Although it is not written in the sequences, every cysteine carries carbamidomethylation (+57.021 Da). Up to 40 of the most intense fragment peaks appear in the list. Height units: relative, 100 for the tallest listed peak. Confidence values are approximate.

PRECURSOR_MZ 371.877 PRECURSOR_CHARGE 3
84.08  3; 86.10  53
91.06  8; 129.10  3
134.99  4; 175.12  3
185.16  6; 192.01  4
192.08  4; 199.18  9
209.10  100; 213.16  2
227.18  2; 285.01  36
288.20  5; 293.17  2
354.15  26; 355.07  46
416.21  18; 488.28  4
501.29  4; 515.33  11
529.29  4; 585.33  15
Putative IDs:
- RMQLPAELR (confidence 99%)
Monoisotopic mass: 1112.6124 Da | Explained intensity: 29% | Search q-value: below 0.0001 | Protein: ATP-dependent protease ATPase subunit HslU (hslU, Q88D27) | Residues: 36-44 | Organism: Pseudomonas putida | Observed mass: 1112.609 Da | Residues whose order the peaks leave open: R1-Q3, A6-E7
Fragment ions:
86.10  Imm-L/I
416.21  b3
585.33  y5
288.20  y2
501.29  a4
488.28  y4
529.29  b4
175.12  y1
293.17  y5²⁺

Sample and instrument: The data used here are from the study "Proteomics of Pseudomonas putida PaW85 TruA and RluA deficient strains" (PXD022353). This sample is of Pseudomonas putida KT2440 origin. Conditions of this sample: strain: PaW85 (KT2440 isogenic); material: whole cells; genotype: wild type; medium: M9 glucose + casamino acids; time: mid-log phase. Digestion protease: trypsin. Tandem mass spectra were obtained on LTQ Orbitrap XL.